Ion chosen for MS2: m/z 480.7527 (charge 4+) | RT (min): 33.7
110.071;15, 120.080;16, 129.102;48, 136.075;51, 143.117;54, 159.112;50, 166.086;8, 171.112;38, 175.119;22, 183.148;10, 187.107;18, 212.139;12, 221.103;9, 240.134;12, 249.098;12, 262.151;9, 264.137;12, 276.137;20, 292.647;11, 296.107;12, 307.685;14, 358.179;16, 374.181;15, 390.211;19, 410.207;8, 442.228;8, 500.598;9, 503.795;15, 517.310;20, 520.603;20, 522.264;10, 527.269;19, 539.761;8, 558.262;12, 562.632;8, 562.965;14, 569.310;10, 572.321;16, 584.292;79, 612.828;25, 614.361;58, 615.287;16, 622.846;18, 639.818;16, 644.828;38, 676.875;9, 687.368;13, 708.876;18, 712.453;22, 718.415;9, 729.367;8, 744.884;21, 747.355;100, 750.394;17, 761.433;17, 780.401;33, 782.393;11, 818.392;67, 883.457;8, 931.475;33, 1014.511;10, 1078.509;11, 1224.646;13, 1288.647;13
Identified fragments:
175.119  y1 +R
262.151  y2 +S
390.211  y3 +Q
527.269  y4 +H
264.137  y4++
584.292  y5 +G
292.647  y5++
747.355  y6 +Y
374.181  y6++
818.392  y7 +A
931.475  y8 +I
1078.509  y9 +M(+15.99)
539.761  y9++
1288.647  y11 +PL
644.828  y11++
708.876  y12++ +K
782.393  y13++ +M(+15.99)
171.112  b2 +VA
1014.511  y9-CH4SO
1224.646  y11-CH4SO
612.828  y11-CH4SO++
676.875  y12-CH4SO++
750.394  y13-CH4SO++
240.134  b3-H2O
143.117  a2
159.112  int. SV-CO
187.107  int. SV
276.137  int. M(+15.99)K
358.179  int. PLM(+15.99)
110.071  Imm-H
136.075  Imm-Y
Proposed sequence: VASVM(+15.99)KPLM(+15.99)IAYGHQSR - 99%
Modifications: oxidation on M5 and oxidation on M9
Molecular formula: C83H138N24O24S2
Theoretical neutral mass: 1918.9757 Da
Error: +3.1 ppm
Intensity explained: 61%
From protein: Uncharacterized protein (TGME49_312420, S8EY22)
Residues: 382-398
Observed mass: 1918.982 Da

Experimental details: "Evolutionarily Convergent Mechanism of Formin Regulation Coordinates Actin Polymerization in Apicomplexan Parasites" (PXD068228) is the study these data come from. The material is from Toxoplasma gondii ME49. Sample conditions: strain: ME49; extract: in-gel tryptic digest. Protease used: trypsin. Source instrument: Orbitrap Eclipse.